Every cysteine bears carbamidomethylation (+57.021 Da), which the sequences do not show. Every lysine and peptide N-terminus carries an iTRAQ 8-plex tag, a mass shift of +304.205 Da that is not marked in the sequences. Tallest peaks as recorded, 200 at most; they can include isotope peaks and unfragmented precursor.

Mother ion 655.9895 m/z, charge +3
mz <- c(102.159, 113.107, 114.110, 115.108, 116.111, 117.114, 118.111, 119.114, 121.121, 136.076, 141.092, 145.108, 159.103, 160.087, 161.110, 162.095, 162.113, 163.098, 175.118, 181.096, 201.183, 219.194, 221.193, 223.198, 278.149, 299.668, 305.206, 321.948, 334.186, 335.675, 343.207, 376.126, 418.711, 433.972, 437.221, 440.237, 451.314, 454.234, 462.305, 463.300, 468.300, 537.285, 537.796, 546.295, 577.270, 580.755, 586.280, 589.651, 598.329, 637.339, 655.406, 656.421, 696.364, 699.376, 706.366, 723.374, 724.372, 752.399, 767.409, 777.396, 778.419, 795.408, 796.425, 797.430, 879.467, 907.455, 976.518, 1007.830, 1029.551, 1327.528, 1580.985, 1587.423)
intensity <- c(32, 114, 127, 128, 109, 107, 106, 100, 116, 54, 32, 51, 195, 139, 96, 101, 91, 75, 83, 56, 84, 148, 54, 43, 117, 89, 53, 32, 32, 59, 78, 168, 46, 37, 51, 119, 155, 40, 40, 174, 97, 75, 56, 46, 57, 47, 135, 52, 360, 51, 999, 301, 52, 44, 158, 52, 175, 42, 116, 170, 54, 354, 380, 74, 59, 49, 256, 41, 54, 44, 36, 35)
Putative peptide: SGTSSAPPT(+79.97)PTPGTPAR
Match probability: 0.98
Mods: phosphorylation on T9
Calculated mass: 1964.9511 Da
Precursor mass error: -2.3 ppm
Measured neutral mass: 1964.947 Da
Order not fixed by the main ion series: S1-S4, P7-T9, P12-T14, P15-A16
Ions assigned: 113.107 reporter, 114.110 reporter, 115.108 reporter, 116.111 reporter, 117.114 reporter, 118.111 reporter, 119.114 reporter, 121.121 reporter, 175.118 y(1), 299.668 y(6)^2, 305.206 cleaved tag, 343.207 y(3), 376.126 internal-PPT(+79.97), 440.237 y(9)-H3PO4^2, 454.234 internal-PTPGT, 537.285 y(11)-H3PO4^2, 537.796 y(11)-H3PO4^2 M+1, 577.270 y(11)-H2O^2, 586.280 y(11)^2, 598.329 y(6), 637.339 b(4), 699.376 y(7), 706.366 b(5)-H2O, 724.372 b(5), 767.409 a(6), 777.396 b(6)-H2O, 778.419 y(8)-H2O, 795.408 b(6), 796.425 y(8), 797.430 y(8) M+1, 879.467 y(9)-H3PO4, 976.518 y(10)-H3PO4

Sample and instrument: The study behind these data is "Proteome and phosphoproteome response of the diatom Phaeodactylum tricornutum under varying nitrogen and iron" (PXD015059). The sample is from Phaeodactylum tricornutum. The sample: material: cells; fraction: fraction 2. Data acquired on LTQ Orbitrap Velos.